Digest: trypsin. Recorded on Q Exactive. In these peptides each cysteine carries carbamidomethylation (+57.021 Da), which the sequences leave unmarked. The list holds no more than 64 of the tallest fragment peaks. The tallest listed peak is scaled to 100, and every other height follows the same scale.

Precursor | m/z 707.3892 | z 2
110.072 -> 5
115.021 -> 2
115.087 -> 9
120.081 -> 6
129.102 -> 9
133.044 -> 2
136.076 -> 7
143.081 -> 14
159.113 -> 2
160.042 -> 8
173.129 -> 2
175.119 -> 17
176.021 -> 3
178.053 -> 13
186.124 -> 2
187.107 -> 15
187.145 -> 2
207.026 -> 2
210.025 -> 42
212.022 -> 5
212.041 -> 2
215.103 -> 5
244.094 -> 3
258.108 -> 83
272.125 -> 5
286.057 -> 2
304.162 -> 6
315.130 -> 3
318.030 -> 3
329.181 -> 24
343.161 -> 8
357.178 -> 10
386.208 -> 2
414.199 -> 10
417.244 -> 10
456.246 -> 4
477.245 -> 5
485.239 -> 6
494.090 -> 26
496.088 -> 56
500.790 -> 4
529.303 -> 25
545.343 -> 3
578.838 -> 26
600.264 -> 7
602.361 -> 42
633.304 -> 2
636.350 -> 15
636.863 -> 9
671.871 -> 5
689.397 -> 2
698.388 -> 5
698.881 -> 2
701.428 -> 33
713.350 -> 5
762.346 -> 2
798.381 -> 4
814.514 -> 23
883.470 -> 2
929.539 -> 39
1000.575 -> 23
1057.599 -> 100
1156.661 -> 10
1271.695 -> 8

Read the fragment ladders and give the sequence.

Precursor: m/z 707.3892; charge: 2+; neutral mass: 1412.764 Da.

y ions read from the C-terminal end; the starting point is water plus a proton (19.018):
y1 175.119: +156.101 = R
y2 304.162: +129.043 = E
y3 417.244: +113.082 = L/I
y4 545.343: +128.099 = K
y5 602.361: +57.018 = G
y6 701.428: +99.067 = V
y7 814.514: +113.086 = L/I
y8 929.539: +115.025 = D
y9 1000.575: +71.036 = A
y10 1057.599: +57.024 = G
y11 1156.661: +99.062 = V
y12 1271.695: +115.034 = D
Delta (MH+ - last y): 142.08 = a gap consistent with A + A

b series, read from the N-terminus, beginning at a proton (1.007):
b2 143.081: +142.074 = a gap consistent with A + A
b3 258.108: +115.027 = D
b4 357.178: +99.070 = V
b5 414.199: +57.021 = G
b6 485.239: +71.040 = A
b7 600.264: +115.025 = D
b8 713.350: +113.086 = L/I

Reading, N- to C-terminus: [142.074]DVGADLVGKLER (unresolved stretches are given as masses). Each L may be isoleucine.

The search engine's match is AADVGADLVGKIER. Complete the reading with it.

142.074 Da is AA, whose residues add up to 142.074.
The peptide's calculated mass is 1412.762 Da.

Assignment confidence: 99%
Fragment annotation: [(115.087, "a2"), (143.081, "b2"), (175.119, "y1"), (186.124, "internal GK"), (187.107, "internal DV-CO"), (215.103, "internal DV"), (244.094, "internal GAD"), (258.108, "b3"), (272.125, "internal DVG"), (304.162, "y2"), (329.181, "a4"), (343.161, "internal ADVG"), (357.178, "b4"), (414.199, "b5"), (417.244, "y3"), (485.239, "b6"), (500.790, "y9++"), (529.303, "y10++"), (545.343, "y4"), (578.838, "y11++"), (600.264, "b7"), (602.361, "y5"), (636.350, "y12++"), (671.871, "y13++"), (698.388, "p-H2O++"), (698.881, "p-NH3++"), (701.428, "y6"), (713.350, "b8"), (814.514, "y7"), (929.539, "y8"), (1000.575, "y9"), (1057.599, "y10"), (1156.661, "y11"), (1271.695, "y12")]